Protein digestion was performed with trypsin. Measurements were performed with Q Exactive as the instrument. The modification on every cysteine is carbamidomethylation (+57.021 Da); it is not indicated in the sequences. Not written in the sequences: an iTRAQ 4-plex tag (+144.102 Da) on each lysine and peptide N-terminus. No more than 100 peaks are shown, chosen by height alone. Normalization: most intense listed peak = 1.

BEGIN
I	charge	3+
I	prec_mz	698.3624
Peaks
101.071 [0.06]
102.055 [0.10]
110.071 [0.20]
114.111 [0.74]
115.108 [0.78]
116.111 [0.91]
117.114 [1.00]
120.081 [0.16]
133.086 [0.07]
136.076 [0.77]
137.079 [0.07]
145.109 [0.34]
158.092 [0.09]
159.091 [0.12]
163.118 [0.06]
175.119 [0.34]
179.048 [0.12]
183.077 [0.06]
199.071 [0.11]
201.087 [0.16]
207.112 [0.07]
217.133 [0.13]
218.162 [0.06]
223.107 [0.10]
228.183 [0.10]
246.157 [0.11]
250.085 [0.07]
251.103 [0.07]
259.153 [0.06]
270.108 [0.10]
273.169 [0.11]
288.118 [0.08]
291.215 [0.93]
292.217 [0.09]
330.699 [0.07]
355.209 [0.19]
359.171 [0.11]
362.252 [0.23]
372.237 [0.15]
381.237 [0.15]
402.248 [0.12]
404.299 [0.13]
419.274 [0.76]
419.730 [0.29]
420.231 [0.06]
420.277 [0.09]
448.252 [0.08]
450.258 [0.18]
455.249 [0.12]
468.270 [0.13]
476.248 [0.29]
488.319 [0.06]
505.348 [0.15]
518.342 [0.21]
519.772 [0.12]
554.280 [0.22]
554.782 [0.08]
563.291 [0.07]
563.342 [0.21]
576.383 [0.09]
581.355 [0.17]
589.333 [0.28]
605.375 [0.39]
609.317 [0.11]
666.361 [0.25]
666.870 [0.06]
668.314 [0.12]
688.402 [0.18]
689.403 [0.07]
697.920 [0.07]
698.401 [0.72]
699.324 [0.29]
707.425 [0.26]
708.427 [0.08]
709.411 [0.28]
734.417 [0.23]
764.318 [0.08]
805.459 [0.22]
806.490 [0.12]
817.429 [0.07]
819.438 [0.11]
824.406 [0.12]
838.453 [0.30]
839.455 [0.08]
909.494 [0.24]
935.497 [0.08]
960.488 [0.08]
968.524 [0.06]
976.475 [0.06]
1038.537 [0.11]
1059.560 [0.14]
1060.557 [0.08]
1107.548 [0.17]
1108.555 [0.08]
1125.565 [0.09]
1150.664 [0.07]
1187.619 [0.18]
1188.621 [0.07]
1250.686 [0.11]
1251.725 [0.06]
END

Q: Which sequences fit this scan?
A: HVSIQEAESYAESVGAK, probability 0.99

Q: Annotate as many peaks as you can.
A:
101.071 → imm(Q)
102.055 → imm(E)
110.071 → imm(H)
114.111 → tag reporter
115.108 → tag reporter
116.111 → tag reporter
117.114 → tag reporter
136.076 → imm(Y)
137.079 → imm(Y) isotope
145.109 → intact tag
183.077 → internal EA-18
201.087 → internal EA
223.107 → internal SY-28
251.103 → internal SY
270.108 → internal AES-18
288.118 → internal AES
291.215 → y1
292.217 → y1 isotope
355.209 → b5^2+
362.252 → y2
381.237 → b2
402.248 → y3-17
419.274 → y3
419.730 → b6^2+
420.231 → b6^2+ isotope
420.277 → y3 isotope
450.258 → b3-18
455.249 → b7^2+
468.270 → b3
476.248 → y8-17^2+
518.342 → y4
519.772 → b8^2+
554.280 → b9-18^2+
554.782 → b9-18^2+ isotope
563.291 → b9^2+
563.342 → b4-18
581.355 → b4
605.375 → y5
709.411 → b5
734.417 → y6
805.459 → y7
838.453 → b6
839.455 → b6 isotope
909.494 → b7
968.524 → y8
1038.537 → b8
1107.548 → b9-18
1108.555 → b9-18 isotope
1125.565 → b9

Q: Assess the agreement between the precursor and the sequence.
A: Theoretical m/z 698.3633; mass error -1.3 ppm.

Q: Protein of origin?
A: Ras-related protein Rab-21 (Rab21, P35282), residues 139 to 155.

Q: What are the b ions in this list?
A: b2, b3, b4, b5, b6, b7, b8 and b9.

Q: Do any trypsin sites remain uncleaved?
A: No, none.